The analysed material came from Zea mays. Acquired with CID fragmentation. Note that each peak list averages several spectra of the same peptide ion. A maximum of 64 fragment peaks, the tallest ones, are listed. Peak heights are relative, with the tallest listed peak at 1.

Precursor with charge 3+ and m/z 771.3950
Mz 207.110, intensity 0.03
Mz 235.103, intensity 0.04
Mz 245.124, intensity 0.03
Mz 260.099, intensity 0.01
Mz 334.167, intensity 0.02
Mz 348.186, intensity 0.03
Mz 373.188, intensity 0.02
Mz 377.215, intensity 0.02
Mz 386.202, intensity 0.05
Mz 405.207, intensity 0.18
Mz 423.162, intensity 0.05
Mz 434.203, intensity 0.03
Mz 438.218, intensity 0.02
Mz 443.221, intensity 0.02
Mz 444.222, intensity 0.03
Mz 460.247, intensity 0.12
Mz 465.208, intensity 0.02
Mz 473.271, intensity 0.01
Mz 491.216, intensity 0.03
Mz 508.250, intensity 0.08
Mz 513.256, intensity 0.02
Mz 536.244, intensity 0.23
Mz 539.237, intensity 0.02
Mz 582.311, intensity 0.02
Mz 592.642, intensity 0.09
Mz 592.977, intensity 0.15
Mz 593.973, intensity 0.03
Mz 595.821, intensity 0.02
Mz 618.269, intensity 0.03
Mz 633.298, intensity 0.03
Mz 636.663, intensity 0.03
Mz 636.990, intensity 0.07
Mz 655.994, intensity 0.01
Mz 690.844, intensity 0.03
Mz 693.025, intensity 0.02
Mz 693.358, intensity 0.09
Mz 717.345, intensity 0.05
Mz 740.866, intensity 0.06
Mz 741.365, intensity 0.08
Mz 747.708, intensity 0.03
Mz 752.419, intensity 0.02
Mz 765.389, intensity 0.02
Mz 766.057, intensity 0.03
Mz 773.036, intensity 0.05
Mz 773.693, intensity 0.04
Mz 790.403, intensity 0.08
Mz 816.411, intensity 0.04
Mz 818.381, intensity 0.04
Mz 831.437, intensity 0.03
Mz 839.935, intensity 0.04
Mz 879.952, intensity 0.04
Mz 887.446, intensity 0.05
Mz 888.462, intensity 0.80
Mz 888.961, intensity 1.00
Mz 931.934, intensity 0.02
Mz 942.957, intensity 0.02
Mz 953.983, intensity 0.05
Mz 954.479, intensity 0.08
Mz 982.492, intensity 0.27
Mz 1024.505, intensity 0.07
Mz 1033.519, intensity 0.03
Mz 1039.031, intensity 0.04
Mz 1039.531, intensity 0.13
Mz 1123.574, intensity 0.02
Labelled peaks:
y4++	245.124
y5	618.269
y6	717.345
y7	816.411
y8	887.446
y8++	444.222
y9	1024.505
y10	1123.574
y13++	690.844
y14++	741.365
y17++	888.961
y18++	954.479
y20++	1039.531
y20+++	693.358
y21+++	747.708
b2	235.103
b3	348.186
b4	405.207
b5	536.244
b6	633.298
b8	831.437
y17-H2O++	879.952
a2	207.110
a4	377.215
a5	508.250
p-H2O+++	765.389
internal YIG	334.167
internal YIGM	465.208
First choice: AYIGMPVVTN(deam)AAVHAVVEEQGR
How sure: almost certain
Close rivals: n/a
Mods: deamidation on N10; Matched intensity: 51%